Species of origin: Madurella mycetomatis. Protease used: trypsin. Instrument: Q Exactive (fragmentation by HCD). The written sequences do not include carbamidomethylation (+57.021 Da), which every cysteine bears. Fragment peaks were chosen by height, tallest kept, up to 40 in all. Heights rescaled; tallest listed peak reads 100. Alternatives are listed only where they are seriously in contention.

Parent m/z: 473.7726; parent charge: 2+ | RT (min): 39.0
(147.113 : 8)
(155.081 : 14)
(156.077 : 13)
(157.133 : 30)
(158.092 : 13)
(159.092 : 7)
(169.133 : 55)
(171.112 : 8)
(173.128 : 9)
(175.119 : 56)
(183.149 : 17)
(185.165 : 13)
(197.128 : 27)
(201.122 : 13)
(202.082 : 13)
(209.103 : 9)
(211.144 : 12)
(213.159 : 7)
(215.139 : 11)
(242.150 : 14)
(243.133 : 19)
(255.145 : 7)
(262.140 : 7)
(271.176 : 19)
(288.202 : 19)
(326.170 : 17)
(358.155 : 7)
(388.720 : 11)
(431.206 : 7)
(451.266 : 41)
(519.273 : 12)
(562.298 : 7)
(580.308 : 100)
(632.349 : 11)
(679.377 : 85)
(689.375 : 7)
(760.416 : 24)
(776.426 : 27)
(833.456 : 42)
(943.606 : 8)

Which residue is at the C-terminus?
The residue is arginine (R).

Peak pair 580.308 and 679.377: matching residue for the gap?
They sit 99.069 apart, and that matches valine (V) (residue mass 99.068).

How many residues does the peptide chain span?
8 residues in total.

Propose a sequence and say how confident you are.
LGPVEYLR
Probability: 0.99

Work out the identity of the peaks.
175.119 = y1, 288.202 = y2, 451.266 = y3, 580.308 = y4, 679.377 = y5, 776.426 = y6, 388.720 = y6^2, 833.456 = y7, 171.112 = b2, 158.092 = y1-NH3, 271.176 = y2-NH3, 562.298 = y4-H2O, 155.081 = GP internal, 169.133 = PV-CO internal, 197.128 = PV internal, 326.170 = PVE internal

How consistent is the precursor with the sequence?
Taking 473.7715 as the calculated m/z, the error equals +2.4 ppm.

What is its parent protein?
Mitochondrial inner membrane i-AAA protease supercomplex subunit YME1 (MMYC01_207680, A0A175W0X4), residues 729 to 736.

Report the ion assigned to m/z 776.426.
Peak m/z 776.426 -> y6: the last 6 residues (PVEYLR), charge 1+.

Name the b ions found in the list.
b2.